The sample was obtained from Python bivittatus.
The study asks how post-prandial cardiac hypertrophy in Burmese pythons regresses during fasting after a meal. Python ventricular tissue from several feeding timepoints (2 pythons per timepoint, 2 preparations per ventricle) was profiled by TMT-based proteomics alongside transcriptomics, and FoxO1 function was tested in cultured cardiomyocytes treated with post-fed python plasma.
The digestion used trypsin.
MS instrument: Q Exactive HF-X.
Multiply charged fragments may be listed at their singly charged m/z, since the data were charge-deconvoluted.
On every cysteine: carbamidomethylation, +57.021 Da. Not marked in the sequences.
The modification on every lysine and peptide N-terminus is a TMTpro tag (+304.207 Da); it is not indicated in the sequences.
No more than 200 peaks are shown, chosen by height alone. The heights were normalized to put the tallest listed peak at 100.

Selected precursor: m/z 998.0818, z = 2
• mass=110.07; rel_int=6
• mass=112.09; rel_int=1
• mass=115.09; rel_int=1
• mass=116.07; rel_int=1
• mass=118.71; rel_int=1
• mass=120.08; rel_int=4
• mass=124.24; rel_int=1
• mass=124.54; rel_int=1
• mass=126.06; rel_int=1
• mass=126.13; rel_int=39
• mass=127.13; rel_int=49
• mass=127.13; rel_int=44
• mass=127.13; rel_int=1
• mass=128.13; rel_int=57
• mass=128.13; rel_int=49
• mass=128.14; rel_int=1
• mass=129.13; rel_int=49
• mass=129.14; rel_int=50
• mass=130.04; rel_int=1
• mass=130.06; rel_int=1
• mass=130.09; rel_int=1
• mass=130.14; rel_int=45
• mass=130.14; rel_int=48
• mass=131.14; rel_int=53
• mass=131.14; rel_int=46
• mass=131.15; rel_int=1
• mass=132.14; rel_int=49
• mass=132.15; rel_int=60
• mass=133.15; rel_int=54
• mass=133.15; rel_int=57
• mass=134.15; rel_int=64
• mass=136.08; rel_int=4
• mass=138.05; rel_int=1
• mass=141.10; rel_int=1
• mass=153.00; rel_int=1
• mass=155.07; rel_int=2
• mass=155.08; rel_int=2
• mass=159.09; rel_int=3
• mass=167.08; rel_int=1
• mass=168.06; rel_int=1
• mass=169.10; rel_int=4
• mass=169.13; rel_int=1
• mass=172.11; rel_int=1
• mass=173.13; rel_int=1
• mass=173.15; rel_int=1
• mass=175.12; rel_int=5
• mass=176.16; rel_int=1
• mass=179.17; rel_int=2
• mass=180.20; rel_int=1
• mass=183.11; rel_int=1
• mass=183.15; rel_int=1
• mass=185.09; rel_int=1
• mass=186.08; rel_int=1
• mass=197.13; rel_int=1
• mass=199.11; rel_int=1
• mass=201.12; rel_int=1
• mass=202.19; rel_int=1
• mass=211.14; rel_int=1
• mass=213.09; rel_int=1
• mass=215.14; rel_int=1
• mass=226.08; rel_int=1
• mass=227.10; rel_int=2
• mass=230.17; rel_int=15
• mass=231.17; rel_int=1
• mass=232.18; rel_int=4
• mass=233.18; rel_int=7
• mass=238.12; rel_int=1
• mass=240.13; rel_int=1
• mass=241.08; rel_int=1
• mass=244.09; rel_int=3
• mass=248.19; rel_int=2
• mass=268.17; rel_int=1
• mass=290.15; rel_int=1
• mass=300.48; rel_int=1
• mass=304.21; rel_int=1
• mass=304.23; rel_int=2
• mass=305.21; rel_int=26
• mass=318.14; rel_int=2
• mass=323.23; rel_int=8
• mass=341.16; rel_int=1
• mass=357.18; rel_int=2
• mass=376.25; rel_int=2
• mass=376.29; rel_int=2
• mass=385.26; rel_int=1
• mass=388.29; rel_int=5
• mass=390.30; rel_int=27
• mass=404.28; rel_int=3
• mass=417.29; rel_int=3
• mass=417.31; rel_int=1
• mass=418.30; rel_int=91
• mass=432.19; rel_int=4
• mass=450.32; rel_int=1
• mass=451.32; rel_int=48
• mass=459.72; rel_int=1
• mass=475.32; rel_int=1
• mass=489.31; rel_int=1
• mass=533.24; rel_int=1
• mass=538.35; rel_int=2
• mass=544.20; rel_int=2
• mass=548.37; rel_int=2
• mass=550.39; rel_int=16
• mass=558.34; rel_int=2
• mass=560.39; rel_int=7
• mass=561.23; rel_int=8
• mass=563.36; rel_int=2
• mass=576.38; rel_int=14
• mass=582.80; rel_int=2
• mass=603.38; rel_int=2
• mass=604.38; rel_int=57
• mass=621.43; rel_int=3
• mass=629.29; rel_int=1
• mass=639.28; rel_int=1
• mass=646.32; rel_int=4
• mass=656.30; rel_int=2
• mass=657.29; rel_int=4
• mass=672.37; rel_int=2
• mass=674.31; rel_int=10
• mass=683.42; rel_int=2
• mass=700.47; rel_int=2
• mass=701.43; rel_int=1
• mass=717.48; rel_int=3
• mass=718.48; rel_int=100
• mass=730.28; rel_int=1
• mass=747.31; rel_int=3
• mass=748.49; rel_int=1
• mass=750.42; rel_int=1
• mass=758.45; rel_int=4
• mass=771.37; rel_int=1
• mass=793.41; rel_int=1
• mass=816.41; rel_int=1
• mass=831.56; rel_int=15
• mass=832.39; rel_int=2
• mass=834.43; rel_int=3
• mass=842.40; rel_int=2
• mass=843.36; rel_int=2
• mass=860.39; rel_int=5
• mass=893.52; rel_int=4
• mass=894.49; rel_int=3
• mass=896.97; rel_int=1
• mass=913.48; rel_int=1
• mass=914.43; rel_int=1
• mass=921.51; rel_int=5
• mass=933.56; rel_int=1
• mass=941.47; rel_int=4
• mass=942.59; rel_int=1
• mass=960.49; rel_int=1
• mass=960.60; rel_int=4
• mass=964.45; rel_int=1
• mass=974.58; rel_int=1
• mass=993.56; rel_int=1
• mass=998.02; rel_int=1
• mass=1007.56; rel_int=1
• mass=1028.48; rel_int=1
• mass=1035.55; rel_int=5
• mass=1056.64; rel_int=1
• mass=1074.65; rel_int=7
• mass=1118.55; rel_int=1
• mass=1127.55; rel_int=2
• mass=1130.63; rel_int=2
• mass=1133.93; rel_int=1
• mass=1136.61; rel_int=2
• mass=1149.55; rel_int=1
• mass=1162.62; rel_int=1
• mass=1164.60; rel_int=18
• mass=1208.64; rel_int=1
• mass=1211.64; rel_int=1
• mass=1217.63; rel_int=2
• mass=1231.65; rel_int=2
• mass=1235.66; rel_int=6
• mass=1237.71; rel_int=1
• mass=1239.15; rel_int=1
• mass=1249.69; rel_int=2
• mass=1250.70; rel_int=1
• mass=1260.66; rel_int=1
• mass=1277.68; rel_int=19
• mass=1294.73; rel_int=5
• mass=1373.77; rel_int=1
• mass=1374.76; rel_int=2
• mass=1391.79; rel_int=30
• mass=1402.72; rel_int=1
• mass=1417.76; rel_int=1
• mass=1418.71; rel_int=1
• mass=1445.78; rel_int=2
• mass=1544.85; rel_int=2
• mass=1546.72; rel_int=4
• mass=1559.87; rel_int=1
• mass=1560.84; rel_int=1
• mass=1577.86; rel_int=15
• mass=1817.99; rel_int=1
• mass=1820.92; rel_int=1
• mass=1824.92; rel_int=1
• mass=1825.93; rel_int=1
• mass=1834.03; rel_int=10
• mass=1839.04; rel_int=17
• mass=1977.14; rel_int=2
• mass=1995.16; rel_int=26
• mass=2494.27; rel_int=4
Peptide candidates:
1. IWPGYNELPAVK	99%
Modifications: only the fixed ones
Calculated monoisotopic mass: 1994.1486 Da
From protein: cyclin-dependent kinase (CDK11A, A0A9F2R9Z5)
Order not fixed by the main ion series: none
Peak assignments: 126.13 [reporter]; 127.13 [reporter]; 127.13 [reporter]; 127.13 [reporter]; 128.13 [reporter]; 128.13 [reporter]; 128.14 [reporter]; 129.13 [reporter]; 129.14 [reporter]; 130.14 [reporter]; 130.14 [reporter]; 131.14 [reporter]; 131.14 [reporter]; 131.15 [reporter]; 132.14 [reporter]; 132.15 [reporter]; 133.15 [reporter]; 133.15 [reporter]; 134.15 [reporter]; 136.08 [imm. Y]; 141.10 [int. PA-CO]; 155.08 [int. PG]; 159.09 [imm. W]; 169.10 [int. PA]; 183.15 [int. LP-CO]; 211.14 [int. LP]; 226.08 [int. NE-H2O]; 244.09 [int. NE]; 268.17 [int. PAV]; 305.21 [intact tag]; 318.14 [int. PGY]; 341.16 [int. WPG]; 357.18 [int. NEL]; 390.30 [a1]; 418.30 [b1]; 432.19 [int. PGYN]; 451.32 [y1]; 550.39 [y2]; 561.23 [int. PGYNE]; 576.38 [a2]; 604.38 [b2]; 621.43 [y3]; 674.31 [int. PGYNEL]; 683.42 [b3-H2O]; 700.47 [y4-H2O]; 701.43 [b3]; 718.48 [y4]; 758.45 [b4]; 831.56 [y5]; 893.52 [a5]; 921.51 [b5]; 942.59 [y6-H2O]; 960.60 [y6]; 1007.56 [a6]; 1035.55 [b6]; 1056.64 [y7-H2O]; 1074.65 [y7]; 1136.61 [a7]; 1164.60 [b7]; 1237.71 [y8]; 1249.69 [a8]; 1250.70 [a8 M+1]; 1260.66 [b8-NH3]; 1277.68 [b8]; 1294.73 [y9]; 1373.77 [y10-H2O]; 1391.79 [y10]; 1445.78 [b10]; 1544.85 [b11]; 1559.87 [y11-H2O]; 1560.84 [y11-NH3]; 1577.86 [y11]; 1995.16 [precursor]